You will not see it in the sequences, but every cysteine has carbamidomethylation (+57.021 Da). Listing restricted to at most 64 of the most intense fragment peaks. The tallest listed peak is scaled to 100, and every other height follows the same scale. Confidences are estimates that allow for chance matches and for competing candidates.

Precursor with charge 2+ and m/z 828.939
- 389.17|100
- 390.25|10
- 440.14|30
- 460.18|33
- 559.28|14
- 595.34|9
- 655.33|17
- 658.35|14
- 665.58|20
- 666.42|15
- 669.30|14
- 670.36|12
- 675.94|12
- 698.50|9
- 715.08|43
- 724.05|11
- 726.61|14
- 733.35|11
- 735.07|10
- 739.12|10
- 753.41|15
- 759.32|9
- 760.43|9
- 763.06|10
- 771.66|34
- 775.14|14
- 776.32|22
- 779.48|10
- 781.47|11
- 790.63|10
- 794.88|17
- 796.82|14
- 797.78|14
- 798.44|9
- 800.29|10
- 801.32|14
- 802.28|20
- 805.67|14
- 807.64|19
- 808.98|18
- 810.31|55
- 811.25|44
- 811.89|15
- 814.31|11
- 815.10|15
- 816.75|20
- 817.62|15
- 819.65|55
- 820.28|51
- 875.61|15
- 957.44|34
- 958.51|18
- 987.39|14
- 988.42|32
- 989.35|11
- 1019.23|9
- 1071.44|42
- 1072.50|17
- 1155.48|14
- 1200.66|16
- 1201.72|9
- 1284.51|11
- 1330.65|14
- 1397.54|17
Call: DIVEENPTKEELLK [0.99]
Modified residues: none
Chemical formula: C72H121N17O27
Calculated monoisotopic mass: 1655.8618 Da
Share of listed intensity explained: 25%
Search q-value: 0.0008
Precursor neutral mass: 1655.863 Da
Order not shown by the fragments: V3-E4, P7-T8, K9-E10, L13-K14
Assigned peaks:
715.08 → y12^2
759.32 → y6
771.66 → y13^2
819.65 → p-H2O^2
957.44 → y8
958.51 → y8 iso1
1071.44 → y9
1072.50 → y9 iso1
1155.48 → b10
1200.66 → y10
1201.72 → y10 iso1
1284.51 → b11
1397.54 → b12

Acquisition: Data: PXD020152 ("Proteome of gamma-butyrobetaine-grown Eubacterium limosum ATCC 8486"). Source organism: Eubacterium limosum. Cells lysed (RIPA, urea/thiourea), TCA precipitated, reduced, alkylated, trypsin digested; online 2D LC (high-pH C18 in 8 fractions, then low-pH C18) on Orbitrap Fusion, data-dependent MS/MS. The sample: strain: ATCC 8486; genome: CP019962.1; material: cells; treatment: gamma-butyrobetaine as growth substrate; dose: 50 mM; medium: defined anaerobic low salt medium. The sample was digested using trypsin. Acquisition instrument: Orbitrap Fusion. Fragment masses are of low resolution, good to about 0.5 m/z.